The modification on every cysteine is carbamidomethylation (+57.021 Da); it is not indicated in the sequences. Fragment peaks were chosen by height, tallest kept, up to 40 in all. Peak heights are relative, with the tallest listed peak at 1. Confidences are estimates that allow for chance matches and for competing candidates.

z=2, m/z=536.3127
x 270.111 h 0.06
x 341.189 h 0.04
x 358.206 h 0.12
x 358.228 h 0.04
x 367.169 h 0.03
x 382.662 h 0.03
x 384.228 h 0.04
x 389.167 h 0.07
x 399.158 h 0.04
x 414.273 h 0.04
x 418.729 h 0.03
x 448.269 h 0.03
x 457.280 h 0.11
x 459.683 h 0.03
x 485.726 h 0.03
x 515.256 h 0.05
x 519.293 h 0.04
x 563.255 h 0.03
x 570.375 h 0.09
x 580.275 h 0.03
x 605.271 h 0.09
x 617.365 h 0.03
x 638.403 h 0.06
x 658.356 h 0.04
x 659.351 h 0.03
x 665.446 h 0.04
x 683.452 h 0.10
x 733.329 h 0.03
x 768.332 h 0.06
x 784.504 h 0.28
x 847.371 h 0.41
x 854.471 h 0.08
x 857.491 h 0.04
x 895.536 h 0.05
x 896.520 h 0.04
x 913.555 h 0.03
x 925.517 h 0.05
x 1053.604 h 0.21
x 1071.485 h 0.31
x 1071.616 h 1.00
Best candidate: GTETIRPVAK [99%]
Mods: none | Molecular formula: C46H82N14O15 | Precursor mass error: +2.3 ppm | Bonds covered: 7 of 9 | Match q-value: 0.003 | Source protein: Histidinol dehydrogenase (hisD, Q57F99) | Neutral mass: 1070.611 Da
Peak annotations: 1071.616 = prec, 784.504 = y7, 457.280 = y8^2+, 683.452 = y6, 570.375 = y5, 854.471 = b8, 389.167 = b4, 270.111 = b3-18, 895.536 = y8-18, 925.517 = b9, 896.520 = y8-17, 658.356 = b6, 414.273 = y4, 418.729 = b8-18^2+, 913.555 = y8, 448.269 = y8-18^2+

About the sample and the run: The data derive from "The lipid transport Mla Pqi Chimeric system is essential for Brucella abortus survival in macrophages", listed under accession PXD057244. The sample was sourced from Brucella abortus. Sample details: material: cell lysate; extract: Strep-tag affinity pull-down of MpcA (MagStrep XT beads). Proteins were proteolysed with trypsin. For these measurements the instrument was timsTOF Pro.